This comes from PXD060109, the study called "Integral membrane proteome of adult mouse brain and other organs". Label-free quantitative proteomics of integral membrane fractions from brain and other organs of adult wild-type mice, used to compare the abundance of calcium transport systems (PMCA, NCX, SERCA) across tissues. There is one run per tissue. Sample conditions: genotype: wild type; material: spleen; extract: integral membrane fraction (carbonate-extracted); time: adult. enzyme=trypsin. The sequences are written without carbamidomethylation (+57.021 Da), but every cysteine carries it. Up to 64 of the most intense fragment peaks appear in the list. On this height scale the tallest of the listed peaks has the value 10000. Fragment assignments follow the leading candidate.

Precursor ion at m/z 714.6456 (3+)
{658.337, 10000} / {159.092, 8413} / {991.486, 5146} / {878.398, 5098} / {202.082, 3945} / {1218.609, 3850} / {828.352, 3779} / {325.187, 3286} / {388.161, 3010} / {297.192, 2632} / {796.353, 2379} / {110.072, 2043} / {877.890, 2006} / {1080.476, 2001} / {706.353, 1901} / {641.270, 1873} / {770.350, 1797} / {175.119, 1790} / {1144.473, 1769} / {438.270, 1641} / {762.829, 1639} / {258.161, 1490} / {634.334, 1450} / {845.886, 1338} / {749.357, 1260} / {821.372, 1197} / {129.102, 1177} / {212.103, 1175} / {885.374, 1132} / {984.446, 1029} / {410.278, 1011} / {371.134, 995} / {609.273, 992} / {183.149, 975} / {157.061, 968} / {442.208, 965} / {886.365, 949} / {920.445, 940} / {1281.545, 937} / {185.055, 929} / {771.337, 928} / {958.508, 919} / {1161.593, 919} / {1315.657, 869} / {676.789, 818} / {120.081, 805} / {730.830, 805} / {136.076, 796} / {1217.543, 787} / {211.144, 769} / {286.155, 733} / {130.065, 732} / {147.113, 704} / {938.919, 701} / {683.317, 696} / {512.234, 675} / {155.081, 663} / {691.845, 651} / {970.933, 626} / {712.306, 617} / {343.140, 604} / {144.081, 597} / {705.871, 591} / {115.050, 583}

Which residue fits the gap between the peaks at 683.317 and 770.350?
The gap comes to 87.033. The residue that fits is serine (S), residue mass 87.032.

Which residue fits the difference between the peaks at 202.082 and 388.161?
The difference is 186.079, which corresponds to tryptophan (W), residue mass 186.079.

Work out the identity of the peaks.
175.119 y1 +R, 683.317 y5, 770.350 y6 +S, 885.374 y7 +D, 984.446 y8 +V, 1144.473 y9 +C, 1281.545 y10 +H, 641.270 y10++, 676.789 y11++ +A, 712.306 y12++ +A, 762.829 y13++ +T, 828.352 y14++ +M, 877.890 y15++ +V, 970.933 y16++ +W, 202.082 b2 +SN, 388.161 b3 +W, 706.353 y6-CH4SO, 920.445 y8-CH4SO, 1080.476 y9-CH4SO, 1217.543 y10-CH4SO, 609.273 y10-CH4SO++, 730.830 y13-CH4SO++, 796.353 y14-CH4SO++, 845.886 y15-CH4SO++, 185.055 b2-NH3, 371.134 b3-NH3, 110.072 imm H, 136.076 imm Y, 159.092 imm W

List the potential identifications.
1. SNWVMTAAHCVDSPM[Oxidation]TYR (0.99)
Another precursor seems to contribute: IPGGIIEDSCVLR, 2+, precursor 714.88. Ions: 211.144 b2, 325.187 b4, 438.270 b5, 634.334 y5, 749.357 y6, 878.398 y7, 991.486 y8, 1161.593 y10, 1218.609 y11